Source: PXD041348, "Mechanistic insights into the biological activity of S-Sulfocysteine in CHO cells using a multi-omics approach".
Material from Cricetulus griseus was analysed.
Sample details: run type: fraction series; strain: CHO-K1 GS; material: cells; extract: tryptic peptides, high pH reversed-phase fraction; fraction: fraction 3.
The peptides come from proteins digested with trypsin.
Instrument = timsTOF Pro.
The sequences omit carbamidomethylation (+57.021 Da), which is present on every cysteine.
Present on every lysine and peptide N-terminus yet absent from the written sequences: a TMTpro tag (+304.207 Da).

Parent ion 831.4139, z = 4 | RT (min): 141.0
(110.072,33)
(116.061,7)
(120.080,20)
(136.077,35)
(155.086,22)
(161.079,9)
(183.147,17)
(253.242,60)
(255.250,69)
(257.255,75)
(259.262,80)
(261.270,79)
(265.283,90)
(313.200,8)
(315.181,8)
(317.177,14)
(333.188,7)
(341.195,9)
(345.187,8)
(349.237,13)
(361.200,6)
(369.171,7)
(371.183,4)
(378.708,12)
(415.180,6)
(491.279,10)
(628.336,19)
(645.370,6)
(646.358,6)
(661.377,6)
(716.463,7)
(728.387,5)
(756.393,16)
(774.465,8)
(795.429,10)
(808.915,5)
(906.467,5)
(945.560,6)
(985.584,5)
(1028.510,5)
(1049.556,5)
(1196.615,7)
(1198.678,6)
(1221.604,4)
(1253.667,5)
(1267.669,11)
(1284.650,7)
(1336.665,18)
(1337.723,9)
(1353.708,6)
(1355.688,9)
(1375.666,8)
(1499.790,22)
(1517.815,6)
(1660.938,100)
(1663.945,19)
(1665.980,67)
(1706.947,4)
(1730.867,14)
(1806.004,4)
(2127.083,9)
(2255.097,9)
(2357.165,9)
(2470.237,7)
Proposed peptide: ADHQPLTEASYVNLPTIALCNTDSPLR with a sodium ion in place of a proton (+21.982 Da); the site is not settled 0.40; something unlisted 0.60
Annotation: 110.072 Imm-H | 136.077 Imm-Y | 378.708 b_4^2 | 491.279 b_2 | 628.336 b_3 | 756.393 b_4 | 808.915 b_12^2 | 1028.510 y_18^2 | 1049.556 b_7-H2O | 1196.615 b_8 | 1267.669 b_9 | 1336.665 b_10-H2O | 1730.867 b_13 | 2127.083 y_19 | 2357.165 y_21 | 2470.237 y_22